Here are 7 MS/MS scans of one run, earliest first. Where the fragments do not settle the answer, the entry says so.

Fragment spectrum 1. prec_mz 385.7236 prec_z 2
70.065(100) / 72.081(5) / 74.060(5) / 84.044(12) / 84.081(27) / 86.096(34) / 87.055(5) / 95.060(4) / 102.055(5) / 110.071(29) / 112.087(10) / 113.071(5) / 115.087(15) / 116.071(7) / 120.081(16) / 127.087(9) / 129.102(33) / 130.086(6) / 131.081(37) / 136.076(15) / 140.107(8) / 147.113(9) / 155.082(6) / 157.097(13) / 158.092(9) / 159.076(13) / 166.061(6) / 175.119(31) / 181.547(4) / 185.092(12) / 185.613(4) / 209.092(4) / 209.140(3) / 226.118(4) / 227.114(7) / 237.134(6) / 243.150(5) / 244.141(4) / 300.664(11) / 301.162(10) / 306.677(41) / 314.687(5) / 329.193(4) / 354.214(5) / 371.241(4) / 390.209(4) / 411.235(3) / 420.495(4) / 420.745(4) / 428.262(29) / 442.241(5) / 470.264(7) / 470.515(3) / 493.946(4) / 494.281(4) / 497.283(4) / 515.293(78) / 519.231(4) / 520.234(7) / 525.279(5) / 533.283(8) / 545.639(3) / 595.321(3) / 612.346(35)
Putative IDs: no confident match
Precursor neutral mass: 769.433 Da

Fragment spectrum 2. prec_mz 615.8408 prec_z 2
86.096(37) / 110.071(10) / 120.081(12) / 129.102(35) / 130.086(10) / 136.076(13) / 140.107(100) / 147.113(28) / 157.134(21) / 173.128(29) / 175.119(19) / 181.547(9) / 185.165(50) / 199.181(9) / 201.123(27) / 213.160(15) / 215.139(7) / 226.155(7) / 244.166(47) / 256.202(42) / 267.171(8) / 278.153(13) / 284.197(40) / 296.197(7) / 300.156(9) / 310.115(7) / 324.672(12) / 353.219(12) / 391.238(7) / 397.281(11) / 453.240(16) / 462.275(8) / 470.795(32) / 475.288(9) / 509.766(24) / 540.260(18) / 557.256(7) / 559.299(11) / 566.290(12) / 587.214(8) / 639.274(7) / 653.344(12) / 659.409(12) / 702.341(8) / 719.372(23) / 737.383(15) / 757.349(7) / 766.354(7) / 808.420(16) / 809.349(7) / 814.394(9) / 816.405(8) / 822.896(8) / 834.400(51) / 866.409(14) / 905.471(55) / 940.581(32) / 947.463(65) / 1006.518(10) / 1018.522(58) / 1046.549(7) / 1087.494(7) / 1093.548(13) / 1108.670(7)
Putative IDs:
1. LVK(+56.03)DQEALMK, 0.90
PTMs: propionylation on K3; Molecular formula: C54H95N13O17S; Precursor neutral mass: 1229.667 Da
Fragment ions:
y1+: 147.11
y2+: 278.15
y3+: 391.24
y4+: 462.28
y6+: 719.37
y7+: 834.40
y8+: 1018.52
y8++: 509.77
y9++: 559.30
b2+: 213.16
b3+: 397.28
y1-H2O+: 129.10
y1-NH3+: 130.09
a2+: 185.17
internal K(+56.03)DQE: 557.26
imm L/I: 86.10

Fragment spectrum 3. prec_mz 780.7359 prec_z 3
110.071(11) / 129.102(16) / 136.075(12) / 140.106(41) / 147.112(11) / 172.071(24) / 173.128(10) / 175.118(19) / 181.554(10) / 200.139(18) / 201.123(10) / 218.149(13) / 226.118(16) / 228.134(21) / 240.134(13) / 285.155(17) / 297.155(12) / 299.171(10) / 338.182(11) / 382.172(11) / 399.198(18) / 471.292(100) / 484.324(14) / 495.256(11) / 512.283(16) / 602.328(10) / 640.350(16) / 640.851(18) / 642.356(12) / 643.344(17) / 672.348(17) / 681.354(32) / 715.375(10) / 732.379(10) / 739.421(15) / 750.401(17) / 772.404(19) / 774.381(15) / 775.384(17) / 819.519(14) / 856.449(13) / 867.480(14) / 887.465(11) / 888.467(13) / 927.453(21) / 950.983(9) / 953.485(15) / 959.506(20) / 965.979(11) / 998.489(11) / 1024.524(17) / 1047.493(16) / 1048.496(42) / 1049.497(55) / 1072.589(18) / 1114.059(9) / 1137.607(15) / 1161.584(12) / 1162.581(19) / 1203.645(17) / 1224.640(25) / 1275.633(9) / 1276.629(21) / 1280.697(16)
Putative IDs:
1. IQQESGC(+57.02)K(+56.03)IQIAPDSGGLPER picked at isotope +1, 0.40
2. LYDNHAGKSPNFQQPRPDKK, 0.10
More than one sequence is compatible with the scan.
Precursor neutral mass: 2339.186 Da (M+1 peak)
Fragment ions (top candidate):
y1+: 175.12
y7+: 715.38
y9+: 927.45
y10+: 998.49
precursor-H2O+++: 774.38

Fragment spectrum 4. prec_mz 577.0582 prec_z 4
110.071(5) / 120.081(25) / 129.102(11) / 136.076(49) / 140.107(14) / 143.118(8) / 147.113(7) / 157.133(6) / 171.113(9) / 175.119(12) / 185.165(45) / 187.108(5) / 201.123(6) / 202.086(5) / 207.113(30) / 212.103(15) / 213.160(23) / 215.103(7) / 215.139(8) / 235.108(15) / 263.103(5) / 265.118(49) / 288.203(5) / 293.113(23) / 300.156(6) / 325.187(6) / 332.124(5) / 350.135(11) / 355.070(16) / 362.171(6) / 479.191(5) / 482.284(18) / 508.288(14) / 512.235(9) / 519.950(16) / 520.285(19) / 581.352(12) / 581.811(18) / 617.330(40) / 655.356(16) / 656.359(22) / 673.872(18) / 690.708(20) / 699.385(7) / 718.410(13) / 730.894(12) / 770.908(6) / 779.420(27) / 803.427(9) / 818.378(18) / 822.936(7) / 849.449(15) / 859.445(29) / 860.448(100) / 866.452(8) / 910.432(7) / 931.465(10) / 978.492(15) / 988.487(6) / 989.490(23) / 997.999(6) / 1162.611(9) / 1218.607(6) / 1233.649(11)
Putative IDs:
1. VIVDFSSPNIAK(+56.03)EMHVGHLR, 0.90
PTMs: propionylation on K12; Molecular formula: C103H165N29O29S; Precursor neutral mass: 2304.204 Da
Fragment ions:
y1+: 175.12
y2+: 288.20
y4+: 482.28
y5+: 581.35
y6+: 718.41
y7+: 849.45
y8+: 978.49
y9+: 1162.61
y9++: 581.81
y10+: 1233.65
y10++: 617.33
y11++: 673.87
y12++: 730.89
y13++: 779.42
y13+++: 519.95
y14++: 822.94
y15++: 866.45
b2+: 213.16
y13-NH3++: 770.91
y16-NH3++: 931.47
y17-H2O++: 988.49
b12-H2O++: 655.36
a2+: 185.17
internal PNI: 325.19
internal DFS-H2O: 332.12
internal DFS: 350.14
internal VDF: 362.17
imm H: 110.07
imm F: 120.08
y13+++ iso1: 520.29

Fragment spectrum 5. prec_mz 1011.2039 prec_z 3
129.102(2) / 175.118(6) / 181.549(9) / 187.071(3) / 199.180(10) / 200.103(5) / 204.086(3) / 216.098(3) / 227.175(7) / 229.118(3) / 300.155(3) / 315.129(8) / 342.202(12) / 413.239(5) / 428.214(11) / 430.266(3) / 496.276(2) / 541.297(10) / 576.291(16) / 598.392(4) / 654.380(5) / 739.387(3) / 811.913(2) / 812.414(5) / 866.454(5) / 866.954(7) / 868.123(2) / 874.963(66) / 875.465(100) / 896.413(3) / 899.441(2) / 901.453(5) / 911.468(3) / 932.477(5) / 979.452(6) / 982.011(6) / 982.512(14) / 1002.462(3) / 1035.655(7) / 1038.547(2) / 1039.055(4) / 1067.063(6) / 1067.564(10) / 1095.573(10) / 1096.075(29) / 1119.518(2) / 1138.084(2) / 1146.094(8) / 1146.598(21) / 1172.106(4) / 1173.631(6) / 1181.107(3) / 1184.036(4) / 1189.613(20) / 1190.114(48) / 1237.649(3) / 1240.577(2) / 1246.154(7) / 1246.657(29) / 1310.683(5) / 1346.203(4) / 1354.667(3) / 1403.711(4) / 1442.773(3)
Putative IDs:
1. LLDAQLSTGGIVDPSK(+56.03)SHRVPLDVAC(+57.02)AR, 0.85
PTMs: propionylation on K16 and carbamidomethylation on C26; Molecular formula: C130H219N39O42S; Precursor neutral mass: 3030.590 Da
Fragment ions:
y1+: 175.12
y5+: 576.29
y8+: 901.45
y15++: 874.96
y16++: 932.48
y17++: 982.01
y18++: 1038.55
y19++: 1067.06
y20++: 1095.57
y21++: 1146.09
y22++: 1189.61
y23++: 1246.15
b2+: 227.18
b3+: 342.20
b4+: 413.24
b5+: 541.30
b6+: 654.38
y9-H2O+: 982.51
y15-NH3++: 866.45
y22-NH3++: 1181.11
y23-NH3++: 1237.65
a2+: 199.18
internal TGG: 216.10
internal LDA: 300.16
internal DAQ: 315.13
internal LDAQ: 428.21
internal PLDVA: 496.28
y15-NH3++ iso1: 866.95
y15++ iso1: 875.47
y18++ iso1: 1039.06
y19++ iso1: 1067.56
y22++ iso1: 1190.11

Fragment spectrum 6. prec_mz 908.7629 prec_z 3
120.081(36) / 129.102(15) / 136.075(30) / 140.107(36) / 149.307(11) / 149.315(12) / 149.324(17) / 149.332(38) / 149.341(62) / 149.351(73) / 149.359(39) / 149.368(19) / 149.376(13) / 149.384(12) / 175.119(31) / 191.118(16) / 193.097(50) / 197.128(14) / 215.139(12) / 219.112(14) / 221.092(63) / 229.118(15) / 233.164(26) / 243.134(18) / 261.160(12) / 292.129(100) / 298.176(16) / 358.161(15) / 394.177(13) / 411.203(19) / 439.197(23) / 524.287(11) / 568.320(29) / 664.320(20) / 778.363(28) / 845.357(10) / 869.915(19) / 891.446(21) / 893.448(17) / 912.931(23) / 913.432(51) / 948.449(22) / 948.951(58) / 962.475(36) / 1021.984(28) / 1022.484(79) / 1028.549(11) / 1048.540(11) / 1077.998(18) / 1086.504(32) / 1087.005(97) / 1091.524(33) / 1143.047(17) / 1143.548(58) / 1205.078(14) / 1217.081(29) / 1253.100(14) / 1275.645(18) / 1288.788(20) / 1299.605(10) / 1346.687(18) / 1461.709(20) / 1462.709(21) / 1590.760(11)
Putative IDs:
1. GYAFIEFASFEDAK(+57.02)EALNSC(+57.02)NKR, 0.65
2. GYAFIEFASFED(+57.02)AKEALNSC(+57.02)NKR, 0.10
The peaks do not settle the modification site.
Precursor neutral mass: 2723.267 Da
Fragment ions (top candidate):
y1+: 175.12
y5+: 664.32
y6+: 778.36
y7+: 891.45
y8+: 962.48
y9+: 1091.52
y12+: 1462.71
y14++: 869.92
y15++: 913.43
y16++: 948.95
y17++: 1022.48
y18++: 1087.01
y19++: 1143.55
y20++: 1217.08
b2+: 221.09
b3+: 292.13
b4+: 439.20
y18-H2O++: 1078.00
b18-H2O++: 1021.98
a2+: 193.10
a4+: 411.20
internal AF-CO: 191.12
internal IE-CO: 215.14
internal AF: 219.11
internal FI-CO: 233.16
internal IE: 243.13
internal FI: 261.16
imm F: 120.08
imm Y: 136.08

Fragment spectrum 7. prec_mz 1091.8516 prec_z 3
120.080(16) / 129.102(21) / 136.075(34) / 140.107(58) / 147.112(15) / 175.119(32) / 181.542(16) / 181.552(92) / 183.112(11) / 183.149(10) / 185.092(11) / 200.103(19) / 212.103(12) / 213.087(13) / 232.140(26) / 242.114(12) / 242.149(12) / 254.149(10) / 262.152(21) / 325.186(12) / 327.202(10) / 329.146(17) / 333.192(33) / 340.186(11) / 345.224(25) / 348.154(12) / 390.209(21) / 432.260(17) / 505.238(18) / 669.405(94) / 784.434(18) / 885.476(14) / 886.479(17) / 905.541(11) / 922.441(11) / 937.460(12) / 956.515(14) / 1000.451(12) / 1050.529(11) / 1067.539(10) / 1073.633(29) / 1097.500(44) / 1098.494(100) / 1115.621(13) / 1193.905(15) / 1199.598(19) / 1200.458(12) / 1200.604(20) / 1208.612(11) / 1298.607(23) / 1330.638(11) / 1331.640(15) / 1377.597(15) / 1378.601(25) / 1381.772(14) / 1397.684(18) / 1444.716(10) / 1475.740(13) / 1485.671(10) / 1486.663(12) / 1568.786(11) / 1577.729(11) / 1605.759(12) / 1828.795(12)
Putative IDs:
1. AQEPESGLSEETQVK(+56.03)C(+57.02)LMDQATDPNILGR picked at isotope +1, 0.40
Precursor neutral mass: 3272.533 Da (M+1 peak)
Fragment ions:
y1+: 175.12
y2+: 232.14
y3+: 345.22
y6+: 669.41
y7+: 784.43
y8+: 885.48
y9+: 956.52
y11+: 1199.60
y12+: 1330.64
b2+: 200.10
b3+: 329.15
b14+: 1485.67
y10-NH3+: 1067.54
internal PNI: 325.19
y8+ iso1: 886.48
y11+ iso1: 1200.60
y12+ iso1: 1331.64
b14+ iso1: 1486.66

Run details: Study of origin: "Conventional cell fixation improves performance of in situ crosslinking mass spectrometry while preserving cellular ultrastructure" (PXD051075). Organisms in this study: Escherichia coli and Homo sapiens. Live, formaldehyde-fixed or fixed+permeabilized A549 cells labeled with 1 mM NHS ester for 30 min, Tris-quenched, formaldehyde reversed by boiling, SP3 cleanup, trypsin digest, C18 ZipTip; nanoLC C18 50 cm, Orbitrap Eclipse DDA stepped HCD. Experimental condition: strain: A549; material: cells; treatment: 4% formaldehyde fixation; dose: 1 mM labeling reagent; time: 30 min labeling; medium: Ham's F-12K with 10% FBS. The sample was digested using trypsin. The measurements used Orbitrap Eclipse as the mass spectrometer and HCD for fragmentation.